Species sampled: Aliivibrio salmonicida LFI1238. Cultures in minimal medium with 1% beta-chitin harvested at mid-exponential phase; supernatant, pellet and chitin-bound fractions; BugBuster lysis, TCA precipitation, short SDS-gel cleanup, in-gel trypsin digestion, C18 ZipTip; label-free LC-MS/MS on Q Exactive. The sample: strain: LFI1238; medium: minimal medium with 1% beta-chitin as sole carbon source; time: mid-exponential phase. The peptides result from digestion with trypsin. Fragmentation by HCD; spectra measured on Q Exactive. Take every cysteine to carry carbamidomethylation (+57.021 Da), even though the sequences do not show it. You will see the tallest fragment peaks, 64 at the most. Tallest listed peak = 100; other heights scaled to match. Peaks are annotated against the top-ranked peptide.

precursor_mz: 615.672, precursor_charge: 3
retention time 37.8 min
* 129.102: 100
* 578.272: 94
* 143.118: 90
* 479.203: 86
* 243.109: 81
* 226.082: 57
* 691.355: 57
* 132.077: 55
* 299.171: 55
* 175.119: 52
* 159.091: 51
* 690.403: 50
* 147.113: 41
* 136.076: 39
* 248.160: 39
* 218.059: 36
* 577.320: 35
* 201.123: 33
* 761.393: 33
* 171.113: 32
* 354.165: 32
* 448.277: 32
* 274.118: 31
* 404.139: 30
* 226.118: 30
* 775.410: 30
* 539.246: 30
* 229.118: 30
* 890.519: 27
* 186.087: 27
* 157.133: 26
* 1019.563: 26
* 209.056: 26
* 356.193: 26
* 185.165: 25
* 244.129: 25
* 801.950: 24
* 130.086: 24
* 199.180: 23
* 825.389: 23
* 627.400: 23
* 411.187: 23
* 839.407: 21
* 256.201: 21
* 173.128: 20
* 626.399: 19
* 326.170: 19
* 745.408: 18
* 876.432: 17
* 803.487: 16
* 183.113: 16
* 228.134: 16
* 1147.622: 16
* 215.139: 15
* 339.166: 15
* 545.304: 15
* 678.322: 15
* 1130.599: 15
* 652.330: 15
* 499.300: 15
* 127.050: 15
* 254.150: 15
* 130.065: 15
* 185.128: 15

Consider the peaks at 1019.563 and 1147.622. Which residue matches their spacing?
Subtraction gives 128.059, which matches the residue mass of glutamine (Q) (128.059).

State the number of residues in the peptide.
The peptide has 16 residues.

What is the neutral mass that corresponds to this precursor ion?
1843.994 Da, found by subtracting 1.00728 from the m/z and multiplying the difference by 3.

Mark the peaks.
147.113	y1
248.160	y2
448.277	y4
577.320	y5
690.403	y6
803.487	y7
890.519	y8
1019.563	y9
1147.622	y10
745.408	y13(2+)
801.950	y14(2+)
243.109	b2
356.193	b3
129.102	y1-18
130.086	y1-17
1130.599	y10-17
226.082	b2-17
339.166	b3-17

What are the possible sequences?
{"NQLVDKQESLLESLTK": "99%"}

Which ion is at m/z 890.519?
m/z 890.519, ion y8, the last 8 residues (SLLESLTK), charge 1+.

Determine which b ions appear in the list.
b2 and b3.